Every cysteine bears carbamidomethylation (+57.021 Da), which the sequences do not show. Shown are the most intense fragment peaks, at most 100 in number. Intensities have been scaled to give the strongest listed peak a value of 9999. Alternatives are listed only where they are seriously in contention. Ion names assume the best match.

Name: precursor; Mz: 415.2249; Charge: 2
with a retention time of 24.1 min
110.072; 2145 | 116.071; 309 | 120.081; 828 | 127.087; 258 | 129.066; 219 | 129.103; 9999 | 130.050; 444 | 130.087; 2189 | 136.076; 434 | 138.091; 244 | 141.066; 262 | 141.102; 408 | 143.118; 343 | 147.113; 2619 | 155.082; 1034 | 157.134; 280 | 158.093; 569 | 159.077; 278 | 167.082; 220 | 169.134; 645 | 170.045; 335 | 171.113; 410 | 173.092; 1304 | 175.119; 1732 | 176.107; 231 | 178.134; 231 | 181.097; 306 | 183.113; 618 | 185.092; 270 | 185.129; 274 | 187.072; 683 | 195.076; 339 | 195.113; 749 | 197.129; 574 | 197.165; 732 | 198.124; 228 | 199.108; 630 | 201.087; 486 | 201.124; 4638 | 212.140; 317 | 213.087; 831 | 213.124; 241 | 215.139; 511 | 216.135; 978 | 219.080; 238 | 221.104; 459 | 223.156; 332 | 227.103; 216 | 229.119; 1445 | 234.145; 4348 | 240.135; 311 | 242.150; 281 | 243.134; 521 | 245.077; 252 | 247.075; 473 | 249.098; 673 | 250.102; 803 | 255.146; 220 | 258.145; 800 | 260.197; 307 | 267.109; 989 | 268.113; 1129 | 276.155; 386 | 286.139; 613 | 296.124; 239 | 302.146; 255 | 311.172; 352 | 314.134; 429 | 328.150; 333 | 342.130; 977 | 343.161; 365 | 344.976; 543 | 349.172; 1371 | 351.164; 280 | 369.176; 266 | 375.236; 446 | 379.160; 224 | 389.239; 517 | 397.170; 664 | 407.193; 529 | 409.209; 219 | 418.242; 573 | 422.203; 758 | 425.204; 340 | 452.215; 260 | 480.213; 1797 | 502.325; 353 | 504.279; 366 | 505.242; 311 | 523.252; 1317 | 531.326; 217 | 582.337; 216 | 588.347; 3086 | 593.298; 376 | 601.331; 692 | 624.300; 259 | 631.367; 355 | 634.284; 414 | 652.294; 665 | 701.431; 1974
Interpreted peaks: y1-NH3 = 158.093; y1 = 175.119; a2 = 201.124; b2 = 229.119; y3 = 375.236; y4 = 504.279; y5 = 601.331
Suggested sequence: EVPESLR
How sure: toss-up
Lower-ranked matches: DLPETVR (long shot)
More than one sequence is compatible with the scan.
Measured neutral mass: 828.435 Da

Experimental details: The sample under study is from Mus musculus. AT2 cells isolated, proteins extracted by MPLEx, reduced, alkylated, trypsin digested, C18 desalted; nanoLC (70 cm C18) on Q Exactive HF-X, data-dependent HCD, label-free. Conditions of this sample: strain: C57BL/6J; material: isolated lung alveolar type 2 cells; genotype: Sftpc I73T knock-in with Emc3 deletion in AT2 cells (I73T/CreERT;Emc3 flox/flox). The digest was prepared with trypsin. Fragmentation method: HCD.